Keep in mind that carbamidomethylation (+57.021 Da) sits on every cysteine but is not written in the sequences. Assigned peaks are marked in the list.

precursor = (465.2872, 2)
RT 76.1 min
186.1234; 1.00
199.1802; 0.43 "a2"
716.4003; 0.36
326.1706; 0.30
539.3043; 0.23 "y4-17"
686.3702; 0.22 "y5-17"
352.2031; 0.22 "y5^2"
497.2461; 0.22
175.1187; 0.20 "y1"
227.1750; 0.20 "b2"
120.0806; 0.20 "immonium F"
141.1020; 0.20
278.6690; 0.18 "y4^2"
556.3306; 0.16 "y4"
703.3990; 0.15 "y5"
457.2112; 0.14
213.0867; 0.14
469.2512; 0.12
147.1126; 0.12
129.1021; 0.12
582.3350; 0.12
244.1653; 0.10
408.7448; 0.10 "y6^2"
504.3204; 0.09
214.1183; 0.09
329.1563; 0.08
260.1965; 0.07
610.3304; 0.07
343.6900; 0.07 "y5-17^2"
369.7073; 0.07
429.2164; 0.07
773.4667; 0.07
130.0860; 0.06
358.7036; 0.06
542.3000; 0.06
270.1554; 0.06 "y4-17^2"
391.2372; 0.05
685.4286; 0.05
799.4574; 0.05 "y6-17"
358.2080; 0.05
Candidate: LIFPQRR
Conf.: 95%
Chemical formula: C43H72N14O9
Calculated monoisotopic mass: 928.5607 Da
Precursor error: -0.9 ppm
Matched intensity: 39%
Cleavages seen: 4 of 6
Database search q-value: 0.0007
Protein: Retinal-specific phospholipid-transporting ATPase ABCA4 (ABCA4, F1MWM0)
Position in protein: 214-220

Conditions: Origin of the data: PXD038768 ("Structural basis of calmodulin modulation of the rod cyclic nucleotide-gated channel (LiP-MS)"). This one is from Bos taurus. Sample conditions: material: rod outer segment membranes. The digestion used trypsin. The mass spectrometer used was Orbitrap Exploris 480, with HCD as the fragmentation method.